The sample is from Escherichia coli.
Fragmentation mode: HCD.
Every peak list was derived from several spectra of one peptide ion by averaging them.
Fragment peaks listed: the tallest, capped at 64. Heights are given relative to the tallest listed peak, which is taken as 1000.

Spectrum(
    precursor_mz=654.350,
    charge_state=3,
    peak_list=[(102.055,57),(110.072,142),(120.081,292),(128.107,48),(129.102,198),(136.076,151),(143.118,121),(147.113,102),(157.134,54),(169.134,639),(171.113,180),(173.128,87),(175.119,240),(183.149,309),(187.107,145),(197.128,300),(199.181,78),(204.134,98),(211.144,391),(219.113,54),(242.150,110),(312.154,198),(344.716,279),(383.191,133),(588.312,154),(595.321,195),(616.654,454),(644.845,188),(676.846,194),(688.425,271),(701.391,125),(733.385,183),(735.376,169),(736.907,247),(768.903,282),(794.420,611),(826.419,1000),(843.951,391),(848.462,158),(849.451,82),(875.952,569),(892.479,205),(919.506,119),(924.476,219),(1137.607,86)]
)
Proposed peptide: LPVDALTM[+15.9949]MGLDFPLRR [0.55]; alternatively LPVDALTMM[+15.9949]GLDFPLRR [0.45]
Same sequence; the site is what is uncertain.
From protein: N-acetyl-D-glucosamine kinase (nagK, P75959)
Fragment matches, taking the likeliest candidate: imm(F) (120.081); internal GL-CO (143.118); internal PV-CO (169.134); internal GL (171.113); y1 (175.119); a2 (183.149); internal PV (197.128); b2 (211.144); internal PVD (312.154); y5++ (344.716); internal PVDA (383.191); y16+++ (616.654); y11-CH4SO++ (644.845); y11++ (676.846); y5 (688.425); y12-CH4SO++ (701.391); y12++ (733.385); y13-CH4SO++ (736.907); y13++ (768.903); y14-CH4SO++ (794.420); y14++ (826.419); y15-CH4SO++ (843.951); y15++ (875.952); y16-CH4SO++ (892.479); y16++ (924.476)